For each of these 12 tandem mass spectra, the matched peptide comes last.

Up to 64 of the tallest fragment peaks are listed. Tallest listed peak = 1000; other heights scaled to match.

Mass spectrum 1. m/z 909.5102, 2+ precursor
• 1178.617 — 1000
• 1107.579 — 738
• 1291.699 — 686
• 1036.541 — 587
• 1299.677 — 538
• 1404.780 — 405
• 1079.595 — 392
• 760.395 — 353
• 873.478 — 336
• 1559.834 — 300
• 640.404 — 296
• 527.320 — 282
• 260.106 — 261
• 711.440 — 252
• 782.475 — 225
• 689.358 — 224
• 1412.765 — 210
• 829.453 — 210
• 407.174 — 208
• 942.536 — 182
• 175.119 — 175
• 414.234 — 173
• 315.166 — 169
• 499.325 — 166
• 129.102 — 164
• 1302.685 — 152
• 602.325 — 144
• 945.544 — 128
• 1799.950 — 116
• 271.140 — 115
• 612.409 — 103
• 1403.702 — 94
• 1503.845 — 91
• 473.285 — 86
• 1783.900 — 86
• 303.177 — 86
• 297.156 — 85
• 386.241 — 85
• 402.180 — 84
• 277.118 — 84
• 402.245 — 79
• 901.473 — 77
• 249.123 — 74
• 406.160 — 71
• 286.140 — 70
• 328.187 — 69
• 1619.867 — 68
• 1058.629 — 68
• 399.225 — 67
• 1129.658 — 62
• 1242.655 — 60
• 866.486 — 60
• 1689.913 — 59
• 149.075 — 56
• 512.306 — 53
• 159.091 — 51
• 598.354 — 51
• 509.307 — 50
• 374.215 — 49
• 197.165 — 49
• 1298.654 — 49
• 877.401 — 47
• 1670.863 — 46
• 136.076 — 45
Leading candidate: KADVLLAAYLASEVAQR 99%
Molecular formula: C81H136N22O25
Species: Nematostella vectensis
Residues whose order the peaks leave open: A2-D3
Matched peaks:
136.076	imm(Y)
175.119	y1
286.140	int. ADV
297.156	b3-18
303.177	y2
315.166	b3
328.187	int. DVL
374.215	y3
386.241	a4
399.225	int. ADVL
414.234	b4
473.285	y4
499.325	a5
509.307	b5-18
527.320	b5
602.325	y5
612.409	a6
640.404	b6
689.358	y6
711.440	b7
760.395	y7
782.475	b8
873.478	y8
945.544	b9
1036.541	y9
1058.629	b10
1107.579	y10
1129.658	b11
1178.617	y11
1291.699	y12
1404.780	y13
1503.845	y14
1689.913	y16

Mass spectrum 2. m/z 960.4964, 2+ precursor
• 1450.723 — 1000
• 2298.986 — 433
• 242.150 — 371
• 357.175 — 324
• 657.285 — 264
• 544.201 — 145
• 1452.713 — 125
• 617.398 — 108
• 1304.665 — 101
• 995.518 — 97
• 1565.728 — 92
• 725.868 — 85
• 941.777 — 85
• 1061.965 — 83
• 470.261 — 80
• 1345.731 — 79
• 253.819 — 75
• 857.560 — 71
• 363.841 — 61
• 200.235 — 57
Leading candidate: LAGLDPDMLDDFPFLLK 90%
Molecular formula: C90H138N18O26S
Species: Nematostella vectensis
Residues whose order the peaks leave open: L1-G3, P6-F12, P13-K17
Matched peaks:
242.150	b3
357.175	int. AGLD
470.261	b5
617.398	y5
725.868	y12^2
1450.723	y12
1565.728	y13

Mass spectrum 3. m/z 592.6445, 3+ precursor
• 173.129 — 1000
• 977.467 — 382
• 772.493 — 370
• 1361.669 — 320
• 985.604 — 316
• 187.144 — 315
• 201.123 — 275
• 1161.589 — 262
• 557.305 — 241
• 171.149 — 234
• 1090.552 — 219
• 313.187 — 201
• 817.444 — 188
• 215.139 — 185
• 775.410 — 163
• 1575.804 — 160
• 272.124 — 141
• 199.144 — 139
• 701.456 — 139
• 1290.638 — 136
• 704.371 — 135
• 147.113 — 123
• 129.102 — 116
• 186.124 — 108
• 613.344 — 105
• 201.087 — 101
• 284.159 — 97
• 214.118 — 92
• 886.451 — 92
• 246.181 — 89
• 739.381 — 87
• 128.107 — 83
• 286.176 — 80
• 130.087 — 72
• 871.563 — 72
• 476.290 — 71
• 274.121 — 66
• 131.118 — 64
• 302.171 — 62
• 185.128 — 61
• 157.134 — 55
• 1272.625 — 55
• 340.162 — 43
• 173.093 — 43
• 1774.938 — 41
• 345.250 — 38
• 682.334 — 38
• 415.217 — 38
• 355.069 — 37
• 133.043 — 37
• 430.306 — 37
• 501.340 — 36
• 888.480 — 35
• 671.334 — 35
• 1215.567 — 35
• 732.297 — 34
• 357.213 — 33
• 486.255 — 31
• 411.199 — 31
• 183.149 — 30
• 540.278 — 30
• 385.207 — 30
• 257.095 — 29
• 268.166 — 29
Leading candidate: TVTLAEALC[Carbamidomethyl]GFHMVVK 99%
Molecular formula: C79H130N20O22S2
Species: Nematostella vectensis
Residues whose order the peaks leave open: T1-V2, G10-F11
Matched peaks:
129.102	y1-18
130.087	y1-17
133.043	imm(C(cam))
147.113	y1
157.134	int. LA-28
171.149	int. VV-28
173.093	int. AE-28
173.129	y3^2
185.128	int. LA
187.144	int. TL-28
199.144	int. VV
201.087	int. AE
201.123	b2
215.139	int. TL
246.181	y2
268.166	int. TLA-18
272.124	int. AEA
274.121	int. LC[Carbamidomethyl]
284.159	b3-18
286.176	int. TLA
302.171	b3
345.250	y3
385.207	int. LAEA
415.217	int. TLAE
476.290	y4
613.344	y5
817.444	y7
977.467	y8
1090.552	y9
1161.589	y10
1272.625	y11-18
1290.638	y11
1361.669	y12
1575.804	y14

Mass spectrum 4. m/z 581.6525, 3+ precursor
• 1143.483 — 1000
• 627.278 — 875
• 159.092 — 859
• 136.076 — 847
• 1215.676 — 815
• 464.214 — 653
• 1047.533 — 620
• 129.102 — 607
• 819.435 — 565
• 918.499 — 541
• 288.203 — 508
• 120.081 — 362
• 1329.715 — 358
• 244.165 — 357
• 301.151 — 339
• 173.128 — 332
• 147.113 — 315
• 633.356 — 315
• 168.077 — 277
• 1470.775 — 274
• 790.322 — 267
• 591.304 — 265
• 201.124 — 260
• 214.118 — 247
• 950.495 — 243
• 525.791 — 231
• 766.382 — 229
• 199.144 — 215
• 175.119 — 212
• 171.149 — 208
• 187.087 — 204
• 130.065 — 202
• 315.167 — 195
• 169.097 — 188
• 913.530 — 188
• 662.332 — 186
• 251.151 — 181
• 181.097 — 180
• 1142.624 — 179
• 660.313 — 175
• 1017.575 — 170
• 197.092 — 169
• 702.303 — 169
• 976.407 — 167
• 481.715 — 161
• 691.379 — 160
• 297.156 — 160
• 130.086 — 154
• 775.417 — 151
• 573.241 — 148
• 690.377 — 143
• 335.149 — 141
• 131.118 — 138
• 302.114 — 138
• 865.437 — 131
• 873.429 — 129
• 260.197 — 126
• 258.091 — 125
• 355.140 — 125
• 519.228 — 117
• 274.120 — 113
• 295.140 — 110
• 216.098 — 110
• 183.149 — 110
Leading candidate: VNTVNPTVVWTDAAKK 99%
Molecular formula: C78H127N21O24
Species: Nematostella vectensis
Residues whose order the peaks leave open: V1-N2, P6-T7, T11-K15
Matched peaks:
129.102	y1-18
130.086	y1-17
147.113	y1
159.092	imm(W)
197.092	b2-17
214.118	b2
297.156	b3-18
315.167	b3
633.356	y6
819.435	y7
918.499	y8
1017.575	y9
1215.676	y11
1329.715	y12

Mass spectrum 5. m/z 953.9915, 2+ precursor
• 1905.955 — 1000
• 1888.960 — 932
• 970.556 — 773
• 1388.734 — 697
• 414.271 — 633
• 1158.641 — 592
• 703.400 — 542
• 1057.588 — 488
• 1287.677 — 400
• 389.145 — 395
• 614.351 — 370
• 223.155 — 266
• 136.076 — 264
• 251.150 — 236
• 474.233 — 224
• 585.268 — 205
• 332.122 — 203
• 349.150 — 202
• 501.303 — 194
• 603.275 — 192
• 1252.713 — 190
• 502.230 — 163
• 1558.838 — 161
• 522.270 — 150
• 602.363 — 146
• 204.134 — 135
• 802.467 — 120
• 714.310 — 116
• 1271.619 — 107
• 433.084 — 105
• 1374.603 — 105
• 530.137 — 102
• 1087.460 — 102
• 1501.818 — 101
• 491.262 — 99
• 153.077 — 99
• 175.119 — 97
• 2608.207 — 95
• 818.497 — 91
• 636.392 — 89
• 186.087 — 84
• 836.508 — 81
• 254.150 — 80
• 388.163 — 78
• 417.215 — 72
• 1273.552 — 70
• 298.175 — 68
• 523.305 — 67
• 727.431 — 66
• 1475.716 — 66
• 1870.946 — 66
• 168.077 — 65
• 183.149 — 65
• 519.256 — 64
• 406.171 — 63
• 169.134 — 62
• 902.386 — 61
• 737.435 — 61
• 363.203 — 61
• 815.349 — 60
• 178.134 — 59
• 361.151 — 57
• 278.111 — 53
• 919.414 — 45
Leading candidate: QGYGLTETSPAVTTSPLGK 99%
Molecular formula: C83H135N21O30
Species: Nematostella vectensis
Residues whose order the peaks leave open: Q1-G2, P10-A11, P16-L17, G18-K19
Matched peaks:
136.076	imm(Y)
168.077	b2-18
186.087	b2
204.134	y2
278.111	int. GYG
298.175	int. SPL
332.122	b3-17
349.150	b3
388.163	b4-18
389.145	b4-17
406.171	b4
414.271	y4
491.262	a5
501.303	y5
502.230	b5-17
519.256	b5
603.275	b6-17
703.400	y7
802.467	y8
919.414	b9-18
970.556	y10
1057.588	y11
1158.641	y12
1287.677	y13
1388.734	y14
1501.818	y15
1558.838	y16

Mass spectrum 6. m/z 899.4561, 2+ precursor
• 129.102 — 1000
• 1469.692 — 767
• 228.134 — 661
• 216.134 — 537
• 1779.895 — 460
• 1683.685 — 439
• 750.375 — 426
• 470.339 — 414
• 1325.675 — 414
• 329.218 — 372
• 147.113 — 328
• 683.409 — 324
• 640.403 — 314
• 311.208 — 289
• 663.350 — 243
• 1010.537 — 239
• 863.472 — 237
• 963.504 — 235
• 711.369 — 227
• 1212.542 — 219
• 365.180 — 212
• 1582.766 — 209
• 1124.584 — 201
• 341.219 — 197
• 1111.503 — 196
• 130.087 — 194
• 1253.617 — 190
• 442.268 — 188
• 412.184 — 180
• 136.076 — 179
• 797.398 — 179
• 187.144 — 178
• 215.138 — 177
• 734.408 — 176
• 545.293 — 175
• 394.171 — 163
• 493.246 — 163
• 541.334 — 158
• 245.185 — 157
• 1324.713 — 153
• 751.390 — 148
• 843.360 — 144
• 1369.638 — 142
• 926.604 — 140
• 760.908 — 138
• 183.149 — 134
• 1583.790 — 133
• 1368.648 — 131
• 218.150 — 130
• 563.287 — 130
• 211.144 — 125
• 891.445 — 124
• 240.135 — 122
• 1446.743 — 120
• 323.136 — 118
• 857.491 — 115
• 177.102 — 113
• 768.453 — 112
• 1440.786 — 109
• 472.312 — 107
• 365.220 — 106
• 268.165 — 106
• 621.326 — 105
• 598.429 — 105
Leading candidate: GFFC[Carbamidomethyl]NDMSIQKPLLK 90%
Molecular formula: C81H128N20O22S2
Species: Nematostella vectensis
Residues whose order the peaks leave open: G1-F3, C4-M7, S8-Q10, K11-L14
Matched peaks:
129.102	y1-18
130.087	y1-17
147.113	y1
177.102	a2
598.429	y5
926.604	y8
1446.743	y12

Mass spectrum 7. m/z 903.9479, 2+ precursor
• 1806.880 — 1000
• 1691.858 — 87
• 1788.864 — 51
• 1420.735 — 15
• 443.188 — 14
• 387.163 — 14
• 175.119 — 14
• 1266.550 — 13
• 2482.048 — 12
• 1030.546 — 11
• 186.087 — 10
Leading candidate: DRDQYVTINWNNIR 90%
Molecular formula: C78H119N25O25
Species: Nematostella vectensis
Residues whose order the peaks leave open: R2-D3, Q4-V6, T7-I13
Matched peaks:
175.119	y1
387.163	b3
1030.546	y8
1420.735	y11
1691.858	y13
1806.880	prec

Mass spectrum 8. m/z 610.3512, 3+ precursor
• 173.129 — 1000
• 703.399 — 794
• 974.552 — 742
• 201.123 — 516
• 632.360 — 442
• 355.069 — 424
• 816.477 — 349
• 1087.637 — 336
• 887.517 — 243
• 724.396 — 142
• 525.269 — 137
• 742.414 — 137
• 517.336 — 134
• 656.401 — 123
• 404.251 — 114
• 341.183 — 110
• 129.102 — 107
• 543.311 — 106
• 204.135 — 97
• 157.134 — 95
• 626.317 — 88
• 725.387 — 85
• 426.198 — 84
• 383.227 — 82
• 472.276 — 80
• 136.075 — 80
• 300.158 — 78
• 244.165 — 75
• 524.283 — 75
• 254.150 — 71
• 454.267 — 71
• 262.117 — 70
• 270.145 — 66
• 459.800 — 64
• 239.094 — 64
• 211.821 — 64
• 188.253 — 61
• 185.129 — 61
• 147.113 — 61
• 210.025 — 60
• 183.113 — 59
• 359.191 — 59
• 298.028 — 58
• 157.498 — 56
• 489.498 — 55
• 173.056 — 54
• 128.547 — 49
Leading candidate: SLSALGNVISALADLSLGK 99%
Molecular formula: C80H141N21O27
Species: Nematostella vectensis
Residues whose order the peaks leave open: S1-L2, S3-A4, G6-V8, S16-L17
Matched peaks:
129.102	y1-18
147.113	y1
157.134	int. AL-28
173.129	a2
183.113	b2-18
185.129	int. AL
201.123	b2
204.135	y2
270.145	b3-18
300.158	int. LAD
341.183	b4-18
359.191	b4
404.251	y4
454.267	b5-18
472.276	b5
517.336	y5
626.317	b7-17
632.360	y6
703.399	y7
724.396	b8-18
725.387	b8-17
742.414	b8
816.477	y8
887.517	y9
974.552	y10
1087.637	y11

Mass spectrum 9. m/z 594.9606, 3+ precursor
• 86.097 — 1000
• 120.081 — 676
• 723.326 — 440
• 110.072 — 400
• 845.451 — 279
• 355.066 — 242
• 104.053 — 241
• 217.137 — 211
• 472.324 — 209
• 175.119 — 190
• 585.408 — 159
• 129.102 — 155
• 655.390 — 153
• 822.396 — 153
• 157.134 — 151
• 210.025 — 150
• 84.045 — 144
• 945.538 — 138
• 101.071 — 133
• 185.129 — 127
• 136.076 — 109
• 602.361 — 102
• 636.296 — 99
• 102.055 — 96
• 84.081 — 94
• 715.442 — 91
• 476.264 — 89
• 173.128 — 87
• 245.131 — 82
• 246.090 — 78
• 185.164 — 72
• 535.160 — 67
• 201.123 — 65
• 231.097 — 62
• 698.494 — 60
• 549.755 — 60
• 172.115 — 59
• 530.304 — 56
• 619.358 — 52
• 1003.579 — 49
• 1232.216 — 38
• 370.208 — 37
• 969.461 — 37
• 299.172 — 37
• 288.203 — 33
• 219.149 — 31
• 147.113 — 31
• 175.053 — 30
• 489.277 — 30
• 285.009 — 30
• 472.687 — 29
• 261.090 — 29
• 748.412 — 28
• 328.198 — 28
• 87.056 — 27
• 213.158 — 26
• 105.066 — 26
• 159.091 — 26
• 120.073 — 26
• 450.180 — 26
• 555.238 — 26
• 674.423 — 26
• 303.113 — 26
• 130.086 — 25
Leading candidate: LANALMEAFVSC[Carbamidomethyl]GLMR 99%
Molecular formula: C76H127N21O22S3
Species: Nematostella vectensis
Residues whose order the peaks leave open: L1-A2, L5-A8, G13-M15
Matched peaks:
84.045	imm(E-18)
86.097	imm(L/I)
87.056	imm(N)
102.055	imm(E)
104.053	imm(M)
120.081	imm(F)
157.134	a2
175.119	y1
185.129	b2
217.137	int. LM-28
245.131	int. LM
261.090	int. ME
299.172	b3
370.208	b4
476.264	y4
636.296	y5
723.326	y6
822.396	y7
969.461	y8

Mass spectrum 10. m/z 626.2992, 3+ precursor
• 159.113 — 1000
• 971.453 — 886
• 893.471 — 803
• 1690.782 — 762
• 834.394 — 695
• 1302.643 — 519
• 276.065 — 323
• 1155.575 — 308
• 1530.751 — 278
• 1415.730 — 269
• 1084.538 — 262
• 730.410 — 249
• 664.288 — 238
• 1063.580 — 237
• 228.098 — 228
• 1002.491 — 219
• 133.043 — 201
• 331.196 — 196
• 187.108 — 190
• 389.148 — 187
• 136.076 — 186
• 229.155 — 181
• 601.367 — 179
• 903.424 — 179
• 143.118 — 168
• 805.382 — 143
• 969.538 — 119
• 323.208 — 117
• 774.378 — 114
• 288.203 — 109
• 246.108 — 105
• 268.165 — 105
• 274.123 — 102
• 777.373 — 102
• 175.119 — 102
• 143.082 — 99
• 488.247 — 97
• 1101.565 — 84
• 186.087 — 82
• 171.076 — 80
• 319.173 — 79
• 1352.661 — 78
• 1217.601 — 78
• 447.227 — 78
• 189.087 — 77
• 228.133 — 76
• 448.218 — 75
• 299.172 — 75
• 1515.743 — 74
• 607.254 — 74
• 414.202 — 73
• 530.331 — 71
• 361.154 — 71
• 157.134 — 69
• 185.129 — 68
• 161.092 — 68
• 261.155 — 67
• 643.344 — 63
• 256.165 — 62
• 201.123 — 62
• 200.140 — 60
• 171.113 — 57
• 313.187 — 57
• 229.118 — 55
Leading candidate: SVC[Carbamidomethyl]DIFALHGISEESGR 99%
Molecular formula: C79H125N23O28S
Species: Nematostella vectensis
Residues whose order the peaks leave open: S1-V2, S12-E13, S15-G16
Matched peaks:
133.043	imm(C(cam))
143.118	int. GI-28
157.134	int. AL-28
159.113	a2
171.113	int. GI
175.119	y1
185.129	int. AL
187.108	b2
201.123	int. IS
229.118	int. DI
276.065	int. C[Carbamidomethyl]D
319.173	y3
389.148	int. C[Carbamidomethyl]DI
447.227	int. DIFA
448.218	y4
664.288	y6
777.373	y7
834.394	y8
971.453	y9
1084.538	y10
1155.575	y11
1302.643	y12
1415.730	y13
1530.751	y14
1690.782	y15

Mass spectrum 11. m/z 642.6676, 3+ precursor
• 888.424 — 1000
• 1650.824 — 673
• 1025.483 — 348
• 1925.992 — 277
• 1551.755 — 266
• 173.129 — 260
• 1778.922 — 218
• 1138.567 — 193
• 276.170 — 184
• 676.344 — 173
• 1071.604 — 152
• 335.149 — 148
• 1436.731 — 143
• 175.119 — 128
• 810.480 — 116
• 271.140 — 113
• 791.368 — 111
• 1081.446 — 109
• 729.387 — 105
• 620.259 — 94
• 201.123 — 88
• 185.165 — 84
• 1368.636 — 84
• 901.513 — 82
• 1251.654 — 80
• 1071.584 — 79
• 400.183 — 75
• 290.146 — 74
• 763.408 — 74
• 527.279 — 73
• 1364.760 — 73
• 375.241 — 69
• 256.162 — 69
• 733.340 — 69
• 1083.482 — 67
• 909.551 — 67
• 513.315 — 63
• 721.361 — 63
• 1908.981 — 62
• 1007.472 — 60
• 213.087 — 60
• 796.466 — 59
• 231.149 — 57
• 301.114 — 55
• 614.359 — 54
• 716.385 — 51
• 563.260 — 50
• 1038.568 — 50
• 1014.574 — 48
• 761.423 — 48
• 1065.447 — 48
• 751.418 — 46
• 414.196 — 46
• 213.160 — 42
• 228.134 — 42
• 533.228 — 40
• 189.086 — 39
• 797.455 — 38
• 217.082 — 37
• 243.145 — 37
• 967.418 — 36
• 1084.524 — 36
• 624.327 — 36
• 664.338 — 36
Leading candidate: FKVDNAILHPDIVEC[Carbamidomethyl]R 99%
Molecular formula: C85H136N24O25S
Species: Nematostella vectensis
Residues whose order the peaks leave open: N5-A6, V13-E14
Matched peaks:
175.119	y1
185.165	int. IV-28
213.087	int. PD
213.160	int. IV
276.170	b2
301.114	int. DNA
335.149	y2
375.241	b3
400.183	int. VDNA
414.196	int. DNAI
563.260	y4
676.344	y5
791.368	y6
888.424	y7
901.513	b8
1007.472	y8-18
1025.483	y8
1038.568	b9
1138.567	y9
1251.654	y10
1436.731	y12
1551.755	y13
1650.824	y14
1778.922	y15
1925.992	prec

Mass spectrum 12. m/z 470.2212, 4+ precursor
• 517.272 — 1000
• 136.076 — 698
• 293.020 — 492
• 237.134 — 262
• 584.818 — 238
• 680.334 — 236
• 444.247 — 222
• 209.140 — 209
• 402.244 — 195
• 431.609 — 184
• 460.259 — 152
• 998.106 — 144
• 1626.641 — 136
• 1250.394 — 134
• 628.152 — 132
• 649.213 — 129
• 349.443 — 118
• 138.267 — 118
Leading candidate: HVHGDHAKNDSYDNIR 90%
Molecular formula: C78H116N28O27
Species: Nematostella vectensis
Residues whose order the peaks leave open: H1-V2, H3-S11, N14-R16
Matched peaks:
136.076	imm(Y)
209.140	a2
237.134	b2
402.244	y3
517.272	y4
680.334	y5

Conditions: Derived from Nematostella vectensis. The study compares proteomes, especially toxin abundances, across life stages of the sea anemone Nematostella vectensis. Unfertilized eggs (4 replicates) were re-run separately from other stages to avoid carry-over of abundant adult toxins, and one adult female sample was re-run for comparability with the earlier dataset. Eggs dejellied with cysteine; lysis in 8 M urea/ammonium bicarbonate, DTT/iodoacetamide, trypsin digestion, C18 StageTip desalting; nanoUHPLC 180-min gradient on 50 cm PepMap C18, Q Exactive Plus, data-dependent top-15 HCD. Cleaved with trypsin. Fragment peaks have been charge-reduced to 1+ wherever their charge could be determined.